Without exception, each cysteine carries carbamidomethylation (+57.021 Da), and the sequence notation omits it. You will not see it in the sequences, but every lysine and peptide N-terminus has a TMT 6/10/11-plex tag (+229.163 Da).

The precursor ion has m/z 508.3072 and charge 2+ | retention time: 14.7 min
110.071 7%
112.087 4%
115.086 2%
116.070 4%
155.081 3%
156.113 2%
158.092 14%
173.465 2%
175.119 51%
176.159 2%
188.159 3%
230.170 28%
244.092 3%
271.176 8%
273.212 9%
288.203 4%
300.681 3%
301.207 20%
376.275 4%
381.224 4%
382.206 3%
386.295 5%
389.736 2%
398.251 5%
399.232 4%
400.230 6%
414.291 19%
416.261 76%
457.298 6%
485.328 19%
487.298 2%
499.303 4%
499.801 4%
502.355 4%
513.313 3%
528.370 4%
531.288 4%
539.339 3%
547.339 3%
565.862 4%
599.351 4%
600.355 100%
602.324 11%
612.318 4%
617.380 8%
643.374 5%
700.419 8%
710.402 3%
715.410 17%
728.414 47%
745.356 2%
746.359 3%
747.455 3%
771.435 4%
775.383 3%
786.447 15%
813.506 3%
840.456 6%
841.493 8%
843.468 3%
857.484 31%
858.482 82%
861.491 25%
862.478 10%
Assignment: AIADQLR
Est. probability: 99%
PTMs: only the fixed ones
Chemical formula: C41[13C]4H79N12[15N]O13
Calculated mass: 1014.6025 Da
Precursor mass error: -2.6 ppm
Explained intensity: 63%
Bond coverage: 6 of 6
Protein: Phospho-2-dehydro-3-deoxyheptonate aldolase (CTHT_0044960, G0S988)
Location: 291-297
Organism: Chaetomium thermophilum
Stretches of unproven order: none
Assigned peaks:
112.087  immonium R-NH3
158.092  y1-NH3
175.119  y1
230.170  tag ion
244.092  internal DQ
271.176  y2-NH3
273.212  a1
288.203  y2
301.207  b1
386.295  a2
398.251  y3-H2O
399.232  y3-NH3
414.291  b2
416.261  y3
485.328  b3
499.303  precursor-H2O++
499.801  precursor-H2O++ M+1
531.288  y4
600.355  b4
602.324  y5
700.419  a5
710.402  b5-H2O
715.410  y6
728.414  b5
813.506  a6
841.493  b6

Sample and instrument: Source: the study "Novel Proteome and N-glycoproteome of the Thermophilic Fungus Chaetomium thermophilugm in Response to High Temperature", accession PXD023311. Derived from Thermochaetoides thermophila. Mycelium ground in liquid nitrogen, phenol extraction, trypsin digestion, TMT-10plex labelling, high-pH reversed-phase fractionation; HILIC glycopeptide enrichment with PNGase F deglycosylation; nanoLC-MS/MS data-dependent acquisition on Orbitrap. Sample conditions: strain: CGMCC 3.17990; material: mycelium; medium: CCM medium; time: 3 days growth; temperature: 30, 50 and 55 °C mixed in one TMT set; fraction: 5. The digest was prepared with trypsin. MS instrument: Q Exactive Plus | fragmentation: HCD.